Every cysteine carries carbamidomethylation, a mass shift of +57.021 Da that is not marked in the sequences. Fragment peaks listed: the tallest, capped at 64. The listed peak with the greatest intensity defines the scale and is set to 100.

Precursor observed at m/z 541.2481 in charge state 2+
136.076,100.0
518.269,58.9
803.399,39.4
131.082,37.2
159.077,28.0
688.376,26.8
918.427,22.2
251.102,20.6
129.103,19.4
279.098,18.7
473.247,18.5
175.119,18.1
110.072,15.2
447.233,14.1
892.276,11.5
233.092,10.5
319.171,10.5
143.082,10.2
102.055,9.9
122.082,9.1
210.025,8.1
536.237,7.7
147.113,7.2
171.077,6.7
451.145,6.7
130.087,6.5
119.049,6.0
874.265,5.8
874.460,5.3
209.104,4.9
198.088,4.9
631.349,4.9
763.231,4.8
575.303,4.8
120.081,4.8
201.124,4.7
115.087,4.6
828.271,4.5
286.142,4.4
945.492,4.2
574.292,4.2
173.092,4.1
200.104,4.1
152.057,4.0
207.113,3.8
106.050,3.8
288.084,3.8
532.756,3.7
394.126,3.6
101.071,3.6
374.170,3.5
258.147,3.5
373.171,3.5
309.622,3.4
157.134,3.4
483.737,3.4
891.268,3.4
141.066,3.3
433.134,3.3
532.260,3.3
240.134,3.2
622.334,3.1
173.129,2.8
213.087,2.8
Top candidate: YDDGIAQGSR
Confidence: secure
Modifications: none | Calculated mass: 1080.4836 Da | Mass error: -1.8 ppm | Share of listed intensity explained: 52% | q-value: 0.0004 | Source protein: Gram-negative porin family protein (C7S16_5315, A0AAW9CK34) | Protein's organism: Burkholderia thailandensis | Order taken from the database: G8-S9
Fragment assignments: 101.071 is Q immonium | 136.076 is Y immonium | 175.119 is y1 | 200.104 is internal AQ | 251.102 is a2 | 279.098 is b2 | 286.142 is internal DGI | 288.084 is internal DDG | 319.171 is y3 | 394.126 is b3 | 433.134 is b4-H2O | 447.233 is y4 | 451.145 is b4 | 518.269 is y5 | 631.349 is y6 | 688.376 is y7 | 803.399 is y8 | 918.427 is y9

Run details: Species listed for the study: Homo sapiens and Burkholderia thailandensis. Sample conditions: extract: total lysate (input); fraction: gel band 10. Protein digestion was performed with trypsin. Recorded on Q Exactive.